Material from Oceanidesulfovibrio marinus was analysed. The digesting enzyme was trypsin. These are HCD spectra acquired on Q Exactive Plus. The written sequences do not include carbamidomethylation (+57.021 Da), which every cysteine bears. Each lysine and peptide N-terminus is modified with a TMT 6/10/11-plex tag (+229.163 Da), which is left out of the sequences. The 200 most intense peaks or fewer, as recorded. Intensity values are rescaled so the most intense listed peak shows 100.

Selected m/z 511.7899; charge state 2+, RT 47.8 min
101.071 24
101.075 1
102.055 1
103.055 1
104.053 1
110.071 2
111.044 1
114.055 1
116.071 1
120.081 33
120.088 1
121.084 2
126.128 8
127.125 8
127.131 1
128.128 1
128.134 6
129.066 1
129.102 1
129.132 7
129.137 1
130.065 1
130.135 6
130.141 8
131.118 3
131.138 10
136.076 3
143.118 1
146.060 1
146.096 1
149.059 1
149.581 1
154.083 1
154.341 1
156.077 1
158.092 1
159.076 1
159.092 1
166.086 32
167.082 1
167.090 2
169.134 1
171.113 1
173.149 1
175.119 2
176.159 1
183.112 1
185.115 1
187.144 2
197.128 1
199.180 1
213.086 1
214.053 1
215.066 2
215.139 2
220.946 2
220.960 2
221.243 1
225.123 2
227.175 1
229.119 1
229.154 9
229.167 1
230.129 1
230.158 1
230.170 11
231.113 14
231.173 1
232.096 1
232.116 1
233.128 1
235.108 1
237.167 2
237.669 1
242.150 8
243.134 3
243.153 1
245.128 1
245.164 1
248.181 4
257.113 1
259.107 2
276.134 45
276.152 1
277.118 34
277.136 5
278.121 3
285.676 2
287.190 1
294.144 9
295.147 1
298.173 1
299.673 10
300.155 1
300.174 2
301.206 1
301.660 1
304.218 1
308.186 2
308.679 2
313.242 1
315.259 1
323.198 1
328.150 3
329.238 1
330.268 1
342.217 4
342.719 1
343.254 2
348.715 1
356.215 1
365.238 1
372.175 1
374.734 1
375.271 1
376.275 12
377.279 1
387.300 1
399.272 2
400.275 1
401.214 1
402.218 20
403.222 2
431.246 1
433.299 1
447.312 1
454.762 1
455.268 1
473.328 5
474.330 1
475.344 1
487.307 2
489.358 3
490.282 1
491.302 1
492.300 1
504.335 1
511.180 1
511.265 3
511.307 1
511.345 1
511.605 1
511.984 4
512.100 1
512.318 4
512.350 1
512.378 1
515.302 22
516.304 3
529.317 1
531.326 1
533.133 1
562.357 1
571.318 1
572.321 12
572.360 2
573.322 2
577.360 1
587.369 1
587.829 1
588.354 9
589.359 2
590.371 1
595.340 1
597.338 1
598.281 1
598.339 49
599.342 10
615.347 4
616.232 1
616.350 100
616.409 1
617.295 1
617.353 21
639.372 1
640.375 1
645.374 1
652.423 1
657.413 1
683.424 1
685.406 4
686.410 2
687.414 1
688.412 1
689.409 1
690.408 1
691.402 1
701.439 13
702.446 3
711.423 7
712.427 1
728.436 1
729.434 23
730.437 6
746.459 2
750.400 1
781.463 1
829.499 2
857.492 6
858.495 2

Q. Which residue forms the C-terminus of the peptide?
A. The residue is phenylalanine (F).

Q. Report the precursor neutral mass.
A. 1021.565 Da. Working: subtract the proton mass 1.00728 from the m/z, then multiply by 2.

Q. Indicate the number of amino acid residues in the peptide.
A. Residue count: 7.

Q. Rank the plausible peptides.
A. GDLTIQF, 99%

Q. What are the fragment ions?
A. imm. Q at 101.071; imm. F at 120.081; imm. F iso1 at 121.084; tag reporter at 126.128; tag reporter at 127.125; tag reporter at 127.131; tag reporter at 128.128; tag reporter at 128.134; tag reporter at 129.132; tag reporter at 129.137; tag reporter at 130.135; tag reporter at 130.141; tag reporter at 131.138; y1 at 166.086; y1 iso1 at 167.090; internal LT-CO at 187.144; internal LT-H2O at 197.128; internal LT at 215.139; internal DL at 229.119; intact tag at 230.170; intact tag iso1 at 231.173; internal IQ at 242.150; internal IQ iso1 at 243.153; y2-H2O at 276.134; y2-NH3 at 277.118; y2-H2O iso1 at 277.136; y2-NH3 iso1 at 278.121; b1 at 287.190; y2 at 294.144; y2 iso1 at 295.147; b2 at 402.218; b2 iso1 at 403.222; a3 at 487.307; b3 at 515.302; b3 iso1 at 516.304; a4 at 588.354; a4 iso1 at 589.359; b4-H2O at 598.339; b4-H2O iso1 at 599.342; b4 at 616.350; b4 iso1 at 617.353; a5 at 701.439; a5 iso1 at 702.446; b5-H2O at 711.423; b5-H2O iso1 at 712.427; b5 at 729.434; b5 iso1 at 730.437; a6 at 829.499; b6 at 857.492; b6 iso1 at 858.495